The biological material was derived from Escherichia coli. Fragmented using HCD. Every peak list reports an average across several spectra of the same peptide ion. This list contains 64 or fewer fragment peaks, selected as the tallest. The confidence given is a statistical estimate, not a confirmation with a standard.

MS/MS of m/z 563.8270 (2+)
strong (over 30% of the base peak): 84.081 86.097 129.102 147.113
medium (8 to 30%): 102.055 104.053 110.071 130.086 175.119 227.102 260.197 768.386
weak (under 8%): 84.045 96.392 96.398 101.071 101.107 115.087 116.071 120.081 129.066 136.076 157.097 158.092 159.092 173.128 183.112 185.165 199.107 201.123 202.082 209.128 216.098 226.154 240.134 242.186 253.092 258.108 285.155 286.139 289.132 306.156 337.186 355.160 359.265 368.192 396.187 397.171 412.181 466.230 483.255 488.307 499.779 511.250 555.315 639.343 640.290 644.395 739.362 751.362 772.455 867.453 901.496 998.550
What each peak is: 84.045 (E-H2O immonium) | 84.081 (K-NH3 immonium) | 86.097 (L/I immonium) | 101.071 (Q immonium) | 101.107 (a1+) | 102.055 (E immonium) | 129.102 (y1-H2O+) | 130.086 (y1-NH3+) | 147.113 (y1+) | 209.128 (b2-NH3+) | 226.154 (b2+) | 242.186 (y2-H2O+) | 260.197 (y2+) | 285.155 (QGV internal) | 286.139 (GVE internal) | 337.186 (b3-H2O+) | 355.160 (PEQ internal) | 359.265 (y3+) | 412.181 (PEQG internal) | 466.230 (b4-NH3+) | 483.255 (b4+) | 488.307 (y4+) | 499.779 (y9++) | 511.250 (PEQGV internal) | 555.315 (parent-NH3++) | 639.343 (b6+) | 640.290 (PEQGVE internal) | 644.395 (y6+) | 751.362 (b7-NH3+) | 768.386 (b7+) | 772.455 (y7+) | 867.453 (b8+) | 901.496 (y8+) | 998.550 (y9+)
Leading candidate: KPEQGVEVLK (99%)
Modifications: none
Molecular formula: C50H87N13O16
Theoretical neutral mass: 1125.6394 Da
Cleavages seen: 8 of 9
Residues whose order the peaks leave open: G5-V6